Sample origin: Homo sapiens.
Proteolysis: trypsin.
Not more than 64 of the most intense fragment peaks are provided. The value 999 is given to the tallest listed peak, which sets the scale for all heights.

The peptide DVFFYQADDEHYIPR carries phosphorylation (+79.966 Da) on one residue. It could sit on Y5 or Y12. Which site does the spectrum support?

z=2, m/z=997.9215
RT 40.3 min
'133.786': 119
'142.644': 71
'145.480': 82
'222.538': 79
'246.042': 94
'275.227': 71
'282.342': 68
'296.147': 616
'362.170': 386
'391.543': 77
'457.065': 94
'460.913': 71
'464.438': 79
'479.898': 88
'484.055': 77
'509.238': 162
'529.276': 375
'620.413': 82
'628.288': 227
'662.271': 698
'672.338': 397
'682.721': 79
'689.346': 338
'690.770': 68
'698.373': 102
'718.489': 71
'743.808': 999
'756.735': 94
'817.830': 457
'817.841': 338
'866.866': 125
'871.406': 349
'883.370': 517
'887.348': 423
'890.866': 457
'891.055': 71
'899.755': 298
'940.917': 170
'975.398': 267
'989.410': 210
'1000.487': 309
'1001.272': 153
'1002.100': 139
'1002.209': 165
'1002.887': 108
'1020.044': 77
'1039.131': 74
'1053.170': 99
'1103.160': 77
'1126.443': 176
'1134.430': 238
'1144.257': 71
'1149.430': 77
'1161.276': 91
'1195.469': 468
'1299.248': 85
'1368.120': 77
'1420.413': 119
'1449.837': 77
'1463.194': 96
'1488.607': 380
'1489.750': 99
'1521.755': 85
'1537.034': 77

It sits on Y12: DVFFYQADDEHY[+79.9663]IPR. Take y10^2 at 662.271, b7 at 871.406 and y9 at 1195.469: this evidence fits Y12 and not Y5.

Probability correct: 99%
Identified fragments: y4 628.288, y9 1195.469, y10^2 662.271, y11^2 743.808, y13^2 890.866, b3 362.170, b4 509.238, b7 871.406, prec-NH3^2 989.410